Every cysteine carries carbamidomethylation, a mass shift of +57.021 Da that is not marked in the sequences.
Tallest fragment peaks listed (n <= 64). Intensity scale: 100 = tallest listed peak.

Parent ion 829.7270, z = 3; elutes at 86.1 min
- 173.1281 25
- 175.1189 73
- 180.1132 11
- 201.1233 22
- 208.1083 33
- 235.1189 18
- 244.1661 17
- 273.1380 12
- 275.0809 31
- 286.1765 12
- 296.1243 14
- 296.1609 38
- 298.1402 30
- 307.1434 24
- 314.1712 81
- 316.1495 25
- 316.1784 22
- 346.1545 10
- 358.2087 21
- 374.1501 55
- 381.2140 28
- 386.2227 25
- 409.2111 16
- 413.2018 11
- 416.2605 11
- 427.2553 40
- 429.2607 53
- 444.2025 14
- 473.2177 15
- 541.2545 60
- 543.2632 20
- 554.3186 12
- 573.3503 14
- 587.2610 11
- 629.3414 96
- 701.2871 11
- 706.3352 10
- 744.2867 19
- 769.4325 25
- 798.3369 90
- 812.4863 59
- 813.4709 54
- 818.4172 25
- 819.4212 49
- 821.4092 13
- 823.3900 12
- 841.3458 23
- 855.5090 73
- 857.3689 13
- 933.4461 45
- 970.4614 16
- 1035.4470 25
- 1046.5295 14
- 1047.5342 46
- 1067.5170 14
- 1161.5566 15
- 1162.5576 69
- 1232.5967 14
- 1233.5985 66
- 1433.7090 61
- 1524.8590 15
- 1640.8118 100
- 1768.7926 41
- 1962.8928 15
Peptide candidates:
1) LSDLPPPPPMDTSDLIPCPHCK (prob. 90%)
Mods: only the fixed ones | Precursor mass error: -2.1 ppm | Matched intensity: 15% | Source protein: C2HC/C3H-type domain-containing protein (g.35379, A0A1B6F175) | Position in protein: 317-338 | Order not fixed by the main ion series: L1-S2, L4-I16, C21-K22
Interpreted peaks:
- 173.1281 25 a2
- 175.1189 73 unknown
- 180.1132 11 unknown
- 201.1233 22 b2
- 208.1083 33 unknown
- 235.1189 18 unknown
- 244.1661 17 unknown
- 273.1380 12 unknown
- 275.0809 31 unknown
- 286.1765 12 unknown
- 296.1243 14 unknown
- 296.1609 38 unknown
- 298.1402 30 b3-H2O
- 307.1434 24 y2
- 314.1712 81 unknown
- 316.1495 25 b3
- 316.1784 22 unknown
- 346.1545 10 unknown
- 358.2087 21 unknown
- 374.1501 55 unknown
- 381.2140 28 unknown
- 386.2227 25 unknown
- 409.2111 16 unknown
- 413.2018 11 unknown
- 416.2605 11 unknown
- 427.2553 40 unknown
- 429.2607 53 unknown
- 444.2025 14 y3
- 473.2177 15 unknown
- 541.2545 60 y4
- 543.2632 20 unknown
- 554.3186 12 unknown
- 573.3503 14 unknown
- 587.2610 11 unknown
- 629.3414 96 unknown
- 701.2871 11 y5
- 706.3352 10 unknown
- 744.2867 19 unknown
- 769.4325 25 unknown
- 798.3369 90 y6
- 812.4863 59 unknown
- 813.4709 54 unknown
- 818.4172 25 unknown
- 819.4212 49 unknown
- 821.4092 13 unknown
- 823.3900 12 unknown
- 841.3458 23 unknown
- 855.5090 73 unknown
- 857.3689 13 unknown
- 933.4461 45 unknown
- 970.4614 16 unknown
- 1035.4470 25 unknown
- 1046.5295 14 unknown
- 1047.5342 46 unknown
- 1067.5170 14 unknown
- 1161.5566 15 unknown
- 1162.5576 69 unknown
- 1232.5967 14 unknown
- 1233.5985 66 unknown
- 1433.7090 61 unknown
- 1524.8590 15 unknown
- 1640.8118 100 unknown
- 1768.7926 41 unknown
- 1962.8928 15 unknown

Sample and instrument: The study traces how sperm conjugation evolved across arthropods and uses comparative proteomics of spermatostyles (sperm conjugate structures) from true bugs to test for molecular convergence with beetles. Spermatostyles pooled from several males were prepared in two replicate samples per species, each split into four gel slices. Recorded for this sample: organism: Cuerna striata; material: spermatostyles (pooled from several males); extract: SDS-PAGE gel slice, in-gel tryptic digest; fraction: gel slice 4. Digestion was done with trypsin. Acquisition instrument: Orbitrap Fusion Lumos.